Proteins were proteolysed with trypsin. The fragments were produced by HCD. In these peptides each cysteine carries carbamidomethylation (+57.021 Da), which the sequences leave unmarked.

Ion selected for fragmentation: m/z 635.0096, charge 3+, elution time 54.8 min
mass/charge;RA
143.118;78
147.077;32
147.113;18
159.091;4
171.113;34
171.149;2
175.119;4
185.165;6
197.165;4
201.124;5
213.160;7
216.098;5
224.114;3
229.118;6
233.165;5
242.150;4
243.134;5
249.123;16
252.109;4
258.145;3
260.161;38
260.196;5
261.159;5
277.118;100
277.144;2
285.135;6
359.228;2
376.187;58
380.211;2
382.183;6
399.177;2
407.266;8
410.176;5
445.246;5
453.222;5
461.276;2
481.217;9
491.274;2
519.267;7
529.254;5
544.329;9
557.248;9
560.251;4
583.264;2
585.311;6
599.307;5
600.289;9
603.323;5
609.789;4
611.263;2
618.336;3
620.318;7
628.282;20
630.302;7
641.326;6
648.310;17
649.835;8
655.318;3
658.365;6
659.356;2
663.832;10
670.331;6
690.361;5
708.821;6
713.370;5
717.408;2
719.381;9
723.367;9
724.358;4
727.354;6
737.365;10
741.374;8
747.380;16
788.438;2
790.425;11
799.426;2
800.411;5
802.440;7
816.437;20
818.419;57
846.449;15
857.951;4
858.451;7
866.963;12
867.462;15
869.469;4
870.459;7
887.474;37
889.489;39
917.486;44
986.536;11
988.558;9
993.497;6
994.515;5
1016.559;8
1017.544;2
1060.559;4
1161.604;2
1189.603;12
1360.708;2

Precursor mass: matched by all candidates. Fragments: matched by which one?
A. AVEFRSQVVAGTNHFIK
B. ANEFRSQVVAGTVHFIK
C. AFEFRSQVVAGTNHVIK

A. In terms of matched b and y ions, the counts are 17 for A, 4 for B and 2 for C.

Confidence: very high
Assigned peaks: a2 at 143.118; internal-VEF at 376.187; b7 at 818.419; b8 at 917.486; a8 at 889.489; y8 at 887.474; b2 at 171.113; y7 at 816.437; y1 at 147.113; y15++ 13C at 867.462; y15++ at 866.963; y9 at 986.536; a7 at 790.425; y4 at 544.329; a9 at 988.558; y3 at 407.266; b9 at 1016.559; y8-NH3 at 870.459; y15-NH3++ at 858.451; y14++ at 802.440; internal-FRSQ at 519.267; y5 at 658.365; b5-H2O at 585.311; internal-GTNH at 410.176; y2 at 260.196; b5 at 603.323; b7-H2O at 800.411; b6 at 690.361; y8-H2O at 869.469; y15-H2O++ at 857.951; internal-NHF at 399.177; y6++ at 380.211